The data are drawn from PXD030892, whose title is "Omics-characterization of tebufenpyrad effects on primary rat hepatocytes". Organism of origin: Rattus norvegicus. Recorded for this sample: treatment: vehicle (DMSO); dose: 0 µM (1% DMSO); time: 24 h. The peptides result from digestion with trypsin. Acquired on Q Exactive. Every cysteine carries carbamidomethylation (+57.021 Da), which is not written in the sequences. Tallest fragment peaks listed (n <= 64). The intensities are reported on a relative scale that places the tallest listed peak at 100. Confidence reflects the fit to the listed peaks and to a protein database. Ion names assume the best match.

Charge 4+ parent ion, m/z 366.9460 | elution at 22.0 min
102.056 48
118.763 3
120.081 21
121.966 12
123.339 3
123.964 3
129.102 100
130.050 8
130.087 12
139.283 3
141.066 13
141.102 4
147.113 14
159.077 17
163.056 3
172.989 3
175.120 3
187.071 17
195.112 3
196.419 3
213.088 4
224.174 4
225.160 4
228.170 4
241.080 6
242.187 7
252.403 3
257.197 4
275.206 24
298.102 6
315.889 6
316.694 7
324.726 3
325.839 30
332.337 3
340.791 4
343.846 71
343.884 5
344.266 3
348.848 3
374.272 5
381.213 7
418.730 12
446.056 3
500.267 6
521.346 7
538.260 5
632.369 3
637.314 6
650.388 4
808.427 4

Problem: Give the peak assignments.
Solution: {"147.113": "y1 +K", "275.206": "y2 +K", "374.272": "y3 +V", "521.346": "y4 +F", "650.388": "y5 +E", "418.730": "y7^2+ +GE", "242.187": "b2 +KL", "500.267": "b4 +EE", "129.102": "y1-H2O", "130.087": "y1-NH3", "257.197": "y2-H2O", "632.369": "y5-H2O", "316.694": "y5-H2O^2+", "381.213": "y6-H2O^2+", "224.174": "b2-H2O", "225.160": "b2-NH3", "102.056": "E immonium", "120.081": "F immonium"}

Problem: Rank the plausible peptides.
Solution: KLEEEGEEFVKK (99%)

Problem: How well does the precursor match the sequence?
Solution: Theoretical m/z = 366.9450, thus error = +2.8 ppm.

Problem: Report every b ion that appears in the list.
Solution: b2 and b4.